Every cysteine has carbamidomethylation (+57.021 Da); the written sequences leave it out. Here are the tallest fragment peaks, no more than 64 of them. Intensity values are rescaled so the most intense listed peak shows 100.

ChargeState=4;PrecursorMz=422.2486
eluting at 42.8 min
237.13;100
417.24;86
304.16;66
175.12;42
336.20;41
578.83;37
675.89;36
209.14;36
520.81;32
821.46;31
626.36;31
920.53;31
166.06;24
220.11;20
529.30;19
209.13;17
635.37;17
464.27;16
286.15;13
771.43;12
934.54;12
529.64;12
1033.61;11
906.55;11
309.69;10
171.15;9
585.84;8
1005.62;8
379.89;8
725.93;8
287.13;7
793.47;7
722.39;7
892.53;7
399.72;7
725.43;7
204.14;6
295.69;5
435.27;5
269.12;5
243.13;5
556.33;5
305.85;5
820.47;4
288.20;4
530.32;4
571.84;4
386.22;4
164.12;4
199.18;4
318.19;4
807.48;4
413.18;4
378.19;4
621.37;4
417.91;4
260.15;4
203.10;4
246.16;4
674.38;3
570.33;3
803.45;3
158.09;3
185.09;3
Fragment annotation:
y1	175.12
y2	304.16
y3	417.24
y3^2	209.13
y6	674.38
y7	771.43
y7^2	386.22
y8^2	464.27
y9^2	520.81
y10^2	556.33
y12^2	626.36
y12^3	417.91
y13^2	675.89
y14^2	725.43
y15^3	529.64
b2	237.13
b3	336.20
b4	435.27
b9^3	305.85
b12^2	578.83
b13^2	635.37
y1-17	158.09
y2-18	286.15
y2-17	287.13
y5-17	570.33
b3-18	318.19
a2	209.14
int(PS)	185.09
int(IE)	243.13
y14^2 13C	725.93
ID: VHVVGT[-18.0106]AIRPSGLIER
Match probability: 90%
Molecular formula: C75H128N24O20
Theoretical neutral mass: 1684.9737 Da
Backbone bonds with an ion: 13 of 15
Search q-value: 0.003
Source protein: Uncharacterized protein (NVIE_029940, A0A060HV30)
Measured neutral mass: 1684.965 Da
Residues the ladder does not order: G5-T6, S11-G12

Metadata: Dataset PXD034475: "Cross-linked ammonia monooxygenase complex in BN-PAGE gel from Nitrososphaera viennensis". The biological material was derived from Nitrososphaera viennensis EN76. Conditions of this sample: strain: EN76; material: membrane protein complex (ammonia monooxygenase band); treatment: DSSO cross-linking; medium: freshwater medium with ammonium chloride and pyruvate, continuous culture; extract: DDM membrane extract, BN-PAGE band 7. The digesting enzyme was trypsin. Acquisition: HCD on Q Exactive HF.